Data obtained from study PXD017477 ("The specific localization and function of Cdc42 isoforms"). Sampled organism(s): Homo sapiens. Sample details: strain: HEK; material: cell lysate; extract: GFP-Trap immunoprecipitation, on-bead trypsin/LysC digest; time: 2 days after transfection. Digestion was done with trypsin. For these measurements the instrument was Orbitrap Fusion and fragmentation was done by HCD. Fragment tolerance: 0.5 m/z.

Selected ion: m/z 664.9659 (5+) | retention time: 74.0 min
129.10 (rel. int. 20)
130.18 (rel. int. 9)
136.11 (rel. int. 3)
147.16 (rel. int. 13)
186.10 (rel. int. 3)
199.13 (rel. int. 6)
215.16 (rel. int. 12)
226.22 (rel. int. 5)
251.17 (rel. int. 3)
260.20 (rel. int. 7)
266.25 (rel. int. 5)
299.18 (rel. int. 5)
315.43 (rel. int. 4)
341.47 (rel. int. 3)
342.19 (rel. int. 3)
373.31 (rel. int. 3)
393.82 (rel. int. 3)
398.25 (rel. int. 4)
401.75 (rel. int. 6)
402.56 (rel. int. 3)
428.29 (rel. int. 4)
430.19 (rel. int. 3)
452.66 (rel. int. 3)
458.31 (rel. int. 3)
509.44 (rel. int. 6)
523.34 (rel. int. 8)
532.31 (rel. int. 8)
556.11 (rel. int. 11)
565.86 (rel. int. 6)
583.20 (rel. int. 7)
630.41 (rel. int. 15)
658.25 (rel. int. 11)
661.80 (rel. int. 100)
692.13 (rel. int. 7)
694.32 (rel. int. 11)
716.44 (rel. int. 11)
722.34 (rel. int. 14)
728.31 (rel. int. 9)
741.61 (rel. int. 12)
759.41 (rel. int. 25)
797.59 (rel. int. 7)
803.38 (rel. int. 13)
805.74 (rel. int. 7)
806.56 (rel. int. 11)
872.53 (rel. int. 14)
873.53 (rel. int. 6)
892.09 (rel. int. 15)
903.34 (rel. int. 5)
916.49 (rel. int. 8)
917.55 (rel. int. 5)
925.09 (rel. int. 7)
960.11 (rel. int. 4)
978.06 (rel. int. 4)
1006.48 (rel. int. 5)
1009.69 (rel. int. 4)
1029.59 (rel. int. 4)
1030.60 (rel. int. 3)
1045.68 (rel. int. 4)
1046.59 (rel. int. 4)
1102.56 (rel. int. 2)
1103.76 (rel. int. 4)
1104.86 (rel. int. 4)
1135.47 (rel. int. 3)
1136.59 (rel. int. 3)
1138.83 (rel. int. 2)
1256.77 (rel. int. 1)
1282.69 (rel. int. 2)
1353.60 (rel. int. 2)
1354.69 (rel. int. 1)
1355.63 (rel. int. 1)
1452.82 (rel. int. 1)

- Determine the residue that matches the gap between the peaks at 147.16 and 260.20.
  Delta = 113.04; match: leucine or isoleucine (L/I) (residue mass 113.08).

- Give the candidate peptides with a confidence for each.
  QGLLHVGDIIKEVNGHEVGNNPKELQELLK [99%]

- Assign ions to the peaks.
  [(129.10, "y1-H2O"), (147.16, "y1"), (186.10, "b2"), (260.20, "y2"), (299.18, "b3"), (373.31, "y3"), (532.31, "b5-NH3"), (630.41, "y5"), (661.80, "parent-H2O(5+)"), (692.13, "y12(2+)"), (716.44, "y19(3+)"), (741.61, "y13(2+)"), (759.41, "y20(3+) or b14(2+)"), (803.38, "b8-NH3"), (872.53, "y7"), (873.53, "y7 M+1"), (892.09, "y24(3+) or b25-H2O(3+)"), (903.34, "y16(2+)"), (916.49, "b9-NH3"), (917.55, "b9-NH3 M+1"), (960.11, "y17(2+)"), (1009.69, "y18(2+)"), (1029.59, "b10-NH3"), (1030.60, "b10-NH3 M+1")]

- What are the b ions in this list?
  b2 and b3.